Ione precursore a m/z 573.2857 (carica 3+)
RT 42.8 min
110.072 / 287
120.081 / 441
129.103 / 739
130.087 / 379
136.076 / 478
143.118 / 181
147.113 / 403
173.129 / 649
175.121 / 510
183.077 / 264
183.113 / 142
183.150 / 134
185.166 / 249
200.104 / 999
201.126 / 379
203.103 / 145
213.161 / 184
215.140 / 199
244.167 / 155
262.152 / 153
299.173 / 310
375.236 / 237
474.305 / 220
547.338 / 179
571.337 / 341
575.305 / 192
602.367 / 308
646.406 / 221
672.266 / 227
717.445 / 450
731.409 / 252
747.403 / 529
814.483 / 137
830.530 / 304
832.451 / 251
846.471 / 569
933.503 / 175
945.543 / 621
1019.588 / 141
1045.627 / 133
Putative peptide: PMENAELTTEQVLSR (near certain)
Molecular formula: C71H120N20O27S; Calculated mass: 1716.8352 Da; Intensity explained: 18%; Observed mass: 1716.835 Da; Order not shown by the fragments: P1-E6
Fragment assignments:
110.072 / 287 <n/a>
120.081 / 441 <n/a>
129.103 / 739 <n/a>
130.087 / 379 <n/a>
136.076 / 478 <n/a>
143.118 / 181 <n/a>
147.113 / 403 <n/a>
173.129 / 649 <n/a>
175.121 / 510 <y1>
183.077 / 264 <n/a>
183.113 / 142 <n/a>
183.150 / 134 <n/a>
185.166 / 249 <n/a>
200.104 / 999 <n/a>
201.126 / 379 <n/a>
203.103 / 145 <n/a>
213.161 / 184 <n/a>
215.140 / 199 <n/a>
244.167 / 155 <n/a>
262.152 / 153 <y2>
299.173 / 310 <n/a>
375.236 / 237 <y3>
474.305 / 220 <y4>
547.338 / 179 <n/a>
571.337 / 341 <n/a>
575.305 / 192 <n/a>
602.367 / 308 <y5>
646.406 / 221 <n/a>
672.266 / 227 <b6>
717.445 / 450 <n/a>
731.409 / 252 <y6>
747.403 / 529 <n/a>
814.483 / 137 <n/a>
830.530 / 304 <n/a>
832.451 / 251 <y7>
846.471 / 569 <n/a>
933.503 / 175 <y8>
945.543 / 621 <n/a>
1019.588 / 141 <n/a>
1045.627 / 133 <n/a>

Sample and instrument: The protein sample was treated with trypsin for digestion. How were the ions fragmented? By HCD.